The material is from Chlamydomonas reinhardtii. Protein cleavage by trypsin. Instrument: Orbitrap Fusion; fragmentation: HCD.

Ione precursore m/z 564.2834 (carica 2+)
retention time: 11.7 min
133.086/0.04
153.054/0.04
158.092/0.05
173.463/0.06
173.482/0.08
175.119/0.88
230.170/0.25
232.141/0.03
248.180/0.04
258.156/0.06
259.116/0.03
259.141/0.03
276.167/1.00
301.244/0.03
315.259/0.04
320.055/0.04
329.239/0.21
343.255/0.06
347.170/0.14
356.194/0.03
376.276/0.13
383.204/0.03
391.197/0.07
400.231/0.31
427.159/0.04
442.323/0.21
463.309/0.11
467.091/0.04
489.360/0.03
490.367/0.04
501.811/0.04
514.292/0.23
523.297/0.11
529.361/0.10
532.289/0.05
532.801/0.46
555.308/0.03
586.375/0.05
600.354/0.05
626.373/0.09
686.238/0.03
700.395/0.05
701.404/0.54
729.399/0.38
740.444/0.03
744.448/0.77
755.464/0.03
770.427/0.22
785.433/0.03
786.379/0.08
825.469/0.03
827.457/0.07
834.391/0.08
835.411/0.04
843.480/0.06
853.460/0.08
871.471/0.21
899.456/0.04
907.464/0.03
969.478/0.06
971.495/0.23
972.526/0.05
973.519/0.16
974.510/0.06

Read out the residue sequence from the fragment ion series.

For precursor m/z 564.2834 and charge 2+: neutral mass 1126.552 Da.

Here is the y series, read from the C-terminus and starting from water plus a proton (19.018):
y1 175.119: +156.101 = R
y2 276.167: +101.048 = T
y3 427.159: +150.992 = C(+47.98)
y ion 686.238: +259.079 = a gap, not read here
From the end of the y ladder to the whole peptide (MH+): 441.32 = maybe L/I + V, after taking off the terminal +229.16; order not shown

Beginning at a proton (1.007), read the b ions from the N-terminus:
b1 329.239: +328.232 = V with the terminal +229.16
b2 442.323: +113.084 = L/I
b4 586.375: +144.052 = maybe G + S; order not shown
b5 701.404: +115.029 = D
Delta (MH+ - H2O - last b): 408.14 = a gap, not read here

Partial sequence: (+229.16)-VL(144.052 Da)DC(+47.98)TR. L = Leu or Ile.

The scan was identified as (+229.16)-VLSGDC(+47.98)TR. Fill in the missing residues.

144.052: SG, 144.053 by calculation
Its calculated mass is 1126.549 Da, and the precursor gives 1126.552.

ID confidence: 90%
Explained peaks: 158.092 y1-NH3, 175.119 y1, 230.170 whole tag, 258.156 y2-H2O, 259.141 y2-NH3, 276.167 y2, 301.244 a1, 329.239 b1, 427.159 y3, 442.323 b2, 586.375 b4, 686.238 y6, 701.404 b5, 834.391 b6-H2O